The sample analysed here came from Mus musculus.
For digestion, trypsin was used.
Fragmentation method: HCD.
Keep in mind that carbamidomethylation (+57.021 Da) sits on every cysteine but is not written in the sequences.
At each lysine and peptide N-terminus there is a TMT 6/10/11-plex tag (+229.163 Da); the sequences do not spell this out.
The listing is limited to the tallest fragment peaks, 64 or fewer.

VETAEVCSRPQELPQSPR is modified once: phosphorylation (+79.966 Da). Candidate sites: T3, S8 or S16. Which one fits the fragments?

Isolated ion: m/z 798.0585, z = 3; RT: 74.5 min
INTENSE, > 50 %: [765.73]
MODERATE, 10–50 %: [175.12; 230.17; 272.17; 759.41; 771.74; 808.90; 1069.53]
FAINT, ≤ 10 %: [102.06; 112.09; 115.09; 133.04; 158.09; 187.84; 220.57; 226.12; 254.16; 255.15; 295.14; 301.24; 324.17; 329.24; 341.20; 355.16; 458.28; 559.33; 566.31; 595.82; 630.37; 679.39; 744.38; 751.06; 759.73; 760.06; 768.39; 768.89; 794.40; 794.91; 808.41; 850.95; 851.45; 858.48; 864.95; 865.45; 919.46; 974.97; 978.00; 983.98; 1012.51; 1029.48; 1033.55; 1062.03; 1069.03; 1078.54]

Localized to S16: VETAEVCSRPQELPQS(+79.97)PR. Take b12^2 at 808.41 and b13^2 at 864.95: this evidence fits S16 and not S8. Localization to S16 is in line with b4 at 630.37, b5 at 759.41 and b12^2 at 808.41; localization to T3 is not.

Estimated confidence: 0.99
Fragment annotation: 102.06 E immonium; 112.09 R-NH3 immonium; 133.04 C(cam) immonium; 158.09 y1-NH3; 175.12 y1; 230.17 tag ion; 254.16 y2-H2O; 255.15 y2-NH3; 272.17 y2; 301.24 a1; 329.24 b1; 341.20 y3-H3PO4; 355.16 internal PQE; 458.28 b2; 559.33 b3; 566.31 y5-H3PO4; 630.37 b4; 679.39 y6-H3PO4; 759.41 b5; 768.39 y13-H3PO4^2; 808.41 b12^2; 858.48 b6; 864.95 b13^2; 865.45 b13^2 isotope; 1033.55 y9-H3PO4